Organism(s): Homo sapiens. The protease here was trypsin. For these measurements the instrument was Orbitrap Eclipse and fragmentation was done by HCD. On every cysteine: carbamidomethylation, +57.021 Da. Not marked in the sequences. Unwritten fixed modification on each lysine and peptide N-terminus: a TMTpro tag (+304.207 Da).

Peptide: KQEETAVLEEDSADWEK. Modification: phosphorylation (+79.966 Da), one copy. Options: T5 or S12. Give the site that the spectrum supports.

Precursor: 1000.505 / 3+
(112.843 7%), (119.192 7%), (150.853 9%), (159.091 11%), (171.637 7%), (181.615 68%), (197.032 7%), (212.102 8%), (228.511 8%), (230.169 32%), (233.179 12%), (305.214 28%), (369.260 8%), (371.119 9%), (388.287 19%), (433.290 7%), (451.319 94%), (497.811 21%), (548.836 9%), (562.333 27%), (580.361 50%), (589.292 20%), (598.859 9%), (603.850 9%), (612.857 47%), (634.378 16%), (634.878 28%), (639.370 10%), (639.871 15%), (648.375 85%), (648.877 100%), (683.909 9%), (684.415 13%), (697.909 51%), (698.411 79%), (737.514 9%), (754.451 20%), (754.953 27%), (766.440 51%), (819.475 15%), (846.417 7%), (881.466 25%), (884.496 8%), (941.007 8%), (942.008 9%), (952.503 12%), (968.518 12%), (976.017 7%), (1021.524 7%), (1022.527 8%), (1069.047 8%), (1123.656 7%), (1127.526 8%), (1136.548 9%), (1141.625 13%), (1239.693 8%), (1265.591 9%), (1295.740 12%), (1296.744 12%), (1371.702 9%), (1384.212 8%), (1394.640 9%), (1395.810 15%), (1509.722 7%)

b5(2+) at 612.857, b6(2+) at 648.375 and b7(2+) at 697.909 can be matched with the modification on S12, but not with it on T5. Site assignment: S12 (KQEETAVLEEDS[+79.9663]ADWEK).

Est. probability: 99%
Fragment annotation: 648.877 b6(2+) isotope, 451.319 y1, 648.375 b6(2+), 698.411 b7(2+) isotope, 766.440 y3, 697.909 b7(2+), 580.361 y2, 612.857 b5(2+), 305.214 cleaved tag, 754.953 b8(2+) isotope, 562.333 b4(2+), 881.466 y4, 497.811 b3(2+), 754.451 b8(2+), 639.871 b6-H2O(2+) isotope, 1296.744 b6 isotope, 952.503 y5, 1295.740 b6, 159.091 immonium W, 639.370 b6-H2O(2+), 1265.591 y8-H3PO4, 1136.548 y7-H3PO4, 1394.640 y9-H3PO4, 737.514 b1, 603.850 b5-H2O(2+), 1022.527 y6-H3PO4 isotope, 941.007 b11(2+), 369.260 b1(2+), 433.290 b2(2+), 1123.656 b4, 1021.524 y6-H3PO4